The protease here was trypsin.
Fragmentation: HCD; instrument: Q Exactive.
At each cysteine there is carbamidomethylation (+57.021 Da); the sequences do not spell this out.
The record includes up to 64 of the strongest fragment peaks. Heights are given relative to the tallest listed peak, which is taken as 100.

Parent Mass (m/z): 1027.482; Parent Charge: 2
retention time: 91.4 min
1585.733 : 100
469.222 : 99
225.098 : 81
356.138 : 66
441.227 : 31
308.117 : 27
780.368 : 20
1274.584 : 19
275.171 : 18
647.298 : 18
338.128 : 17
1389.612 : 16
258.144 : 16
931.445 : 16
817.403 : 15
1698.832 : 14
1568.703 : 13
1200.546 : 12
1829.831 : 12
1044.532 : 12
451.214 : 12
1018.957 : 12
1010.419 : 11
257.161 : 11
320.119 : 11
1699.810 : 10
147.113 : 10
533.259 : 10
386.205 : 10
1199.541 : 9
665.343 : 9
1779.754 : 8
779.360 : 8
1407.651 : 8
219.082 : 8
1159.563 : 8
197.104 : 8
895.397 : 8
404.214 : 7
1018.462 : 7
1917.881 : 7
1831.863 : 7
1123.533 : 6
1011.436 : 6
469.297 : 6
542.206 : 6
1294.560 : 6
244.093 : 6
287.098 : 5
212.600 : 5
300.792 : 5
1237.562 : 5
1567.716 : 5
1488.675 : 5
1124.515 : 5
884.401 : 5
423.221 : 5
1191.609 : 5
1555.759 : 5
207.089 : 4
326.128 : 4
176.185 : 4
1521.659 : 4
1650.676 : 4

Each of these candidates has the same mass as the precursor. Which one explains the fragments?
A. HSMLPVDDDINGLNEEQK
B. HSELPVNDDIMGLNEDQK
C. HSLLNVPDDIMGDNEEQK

Option A, HSMLPVDDDINGLNEEQK.

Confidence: very strong
What each peak is: 147.113 = y1+, 197.104 = a2+, 207.089 = b2-H2O+, 219.082 = internal-SM, 225.098 = b2+, 244.093 = internal-NE, 257.161 = y2-H2O+, 258.144 = y2-NH3+, 275.171 = y2+, 338.128 = b3-H2O+, 356.138 = b3+, 386.205 = y3-H2O+, 404.214 = y3+, 441.227 = a4+, 451.214 = b4-H2O+, 469.222 = b4+, 533.259 = y4+, 542.206 = internal-PVDDD, 647.298 = y5+, 665.343 = b6+, 780.368 = b7+, 817.403 = y7+, 895.397 = b8+, 931.445 = y8+, 1010.419 = b9+, 1018.462 = precursor-H2O++, 1018.957 = precursor-NH3++, 1044.532 = y9+, 1159.563 = y10+, 1237.562 = b11+, 1274.584 = y11+, 1294.560 = b12+, 1389.612 = y12+, 1407.651 = b13+, 1488.675 = y13+, 1567.716 = y14-H2O+, 1568.703 = y14-NH3+, 1585.733 = y14+, 1698.832 = y15+